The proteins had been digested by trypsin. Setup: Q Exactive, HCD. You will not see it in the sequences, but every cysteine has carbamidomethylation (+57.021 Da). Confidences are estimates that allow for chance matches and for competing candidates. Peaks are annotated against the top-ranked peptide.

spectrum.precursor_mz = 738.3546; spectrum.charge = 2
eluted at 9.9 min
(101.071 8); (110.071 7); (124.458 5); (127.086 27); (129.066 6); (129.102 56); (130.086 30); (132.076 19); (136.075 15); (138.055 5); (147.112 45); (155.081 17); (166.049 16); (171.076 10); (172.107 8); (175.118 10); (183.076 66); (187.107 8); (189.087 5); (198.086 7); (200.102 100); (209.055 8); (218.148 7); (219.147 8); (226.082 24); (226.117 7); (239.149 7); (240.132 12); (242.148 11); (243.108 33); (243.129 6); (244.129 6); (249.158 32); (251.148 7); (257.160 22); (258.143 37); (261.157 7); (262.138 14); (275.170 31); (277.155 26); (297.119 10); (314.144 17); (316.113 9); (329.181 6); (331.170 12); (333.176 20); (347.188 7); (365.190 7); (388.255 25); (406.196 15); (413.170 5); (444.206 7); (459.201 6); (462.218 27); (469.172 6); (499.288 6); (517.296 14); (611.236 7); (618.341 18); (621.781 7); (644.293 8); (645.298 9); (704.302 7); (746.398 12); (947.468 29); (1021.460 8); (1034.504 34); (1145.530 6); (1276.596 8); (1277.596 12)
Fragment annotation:
200.102: b2
183.076: b2-17
129.102: y1-18
147.112: y1
258.143: y2-17
1034.504: y9
243.108: internal-QN
275.170: y2
130.086: y1-17
947.468: y8
388.255: y3
257.160: y2-18
618.341: y5
314.144: b3
517.296: y4
1277.596: y11 isotope
746.398: y6
242.148: internal-IQ
297.119: b3-17
172.107: a2
101.071: immonium Q
1276.596: y11
365.190: y6-17^2+
499.288: y4-18
1145.530: y10-17
Candidate: AQNQSSNQTEIQK (0.99)
Mods: none; Molecular formula: C58H98N20O25; Precursor mass error: -4.4 ppm; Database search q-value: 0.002; Order taken from the database: A1-Q2, S6-N7